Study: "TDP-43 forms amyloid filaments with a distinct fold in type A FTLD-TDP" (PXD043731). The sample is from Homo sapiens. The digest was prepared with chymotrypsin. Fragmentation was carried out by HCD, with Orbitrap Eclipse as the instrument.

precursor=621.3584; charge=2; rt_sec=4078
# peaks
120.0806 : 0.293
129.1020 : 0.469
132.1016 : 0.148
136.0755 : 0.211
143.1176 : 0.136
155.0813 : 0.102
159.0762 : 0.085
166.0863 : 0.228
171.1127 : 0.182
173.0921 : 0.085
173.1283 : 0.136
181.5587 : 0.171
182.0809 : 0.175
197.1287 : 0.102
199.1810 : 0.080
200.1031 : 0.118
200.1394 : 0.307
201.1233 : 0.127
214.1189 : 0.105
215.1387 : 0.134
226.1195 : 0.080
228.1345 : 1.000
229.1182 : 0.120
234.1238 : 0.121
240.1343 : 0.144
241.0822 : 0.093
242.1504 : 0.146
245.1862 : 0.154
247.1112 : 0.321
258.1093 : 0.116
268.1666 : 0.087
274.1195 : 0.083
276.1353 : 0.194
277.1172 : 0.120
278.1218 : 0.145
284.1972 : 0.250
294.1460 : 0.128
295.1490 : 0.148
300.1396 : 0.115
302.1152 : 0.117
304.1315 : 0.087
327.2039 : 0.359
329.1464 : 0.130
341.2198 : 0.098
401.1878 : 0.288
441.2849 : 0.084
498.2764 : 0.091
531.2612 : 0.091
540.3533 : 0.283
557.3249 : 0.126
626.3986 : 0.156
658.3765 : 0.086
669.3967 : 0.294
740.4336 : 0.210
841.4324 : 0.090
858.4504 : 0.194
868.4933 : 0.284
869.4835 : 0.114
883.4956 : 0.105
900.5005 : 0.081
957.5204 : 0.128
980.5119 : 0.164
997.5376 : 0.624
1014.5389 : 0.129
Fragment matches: 132.1016 (y1 +L), 245.1862 (y2 +I), 441.2849 (b4), 540.3533 (b5 +V), 669.3967 (b6 +E), 740.4336 (b7 +A), 868.4933 (b8 +Q), 997.5376 (b9 +E), 240.1343 (b2-NH3), 980.5119 (b9-NH3), 284.1972 (internal-IAV), 329.1464 (internal-EAQ)
Proposed peptide: KQIAVEAQEIL
Confidence in the match: firm
Other possibilities: none found
Modifications: none
Precursor error: -0.4 ppm
From protein: Flotillin-2 (FLOT2, Q14254)
Location: 266-276
Observed mass: 1240.702 Da
Peptide ends: one end was not made by the enzyme
Residues whose order the peaks leave open: K1-A4